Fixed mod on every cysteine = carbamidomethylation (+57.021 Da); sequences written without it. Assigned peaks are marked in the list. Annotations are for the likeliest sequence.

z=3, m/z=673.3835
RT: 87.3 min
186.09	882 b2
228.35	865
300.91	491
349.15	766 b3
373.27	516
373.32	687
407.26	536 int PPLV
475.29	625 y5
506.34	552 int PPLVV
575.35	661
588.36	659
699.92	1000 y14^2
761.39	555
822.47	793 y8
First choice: ANYLASPPLVVAYALAGSLK
Confidence: 90%
Modifications: none; Mass error: +1.9 ppm; Cleavages seen: 5 of 19; Protein: Aconitate hydratase (acnA, A0A0H3CE29); Protein positions: 547-566; Stretches of unproven order: A1-N2, L4-S6, P7-A12, Y13-L15, A16-K20

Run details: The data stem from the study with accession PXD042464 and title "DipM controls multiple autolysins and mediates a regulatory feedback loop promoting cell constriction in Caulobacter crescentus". The sample material stems from Caulobacter vibrioides. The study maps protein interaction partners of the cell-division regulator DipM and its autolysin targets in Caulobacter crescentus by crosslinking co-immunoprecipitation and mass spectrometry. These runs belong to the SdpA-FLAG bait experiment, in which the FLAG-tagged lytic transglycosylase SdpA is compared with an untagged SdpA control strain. Conditions of this sample: strain: NA1000 derivative; material: cells; extract: anti-FLAG co-immunoprecipitation after formaldehyde crosslinking. Proteolytic enzyme: trypsin. Acquired on Q Exactive Plus with HCD.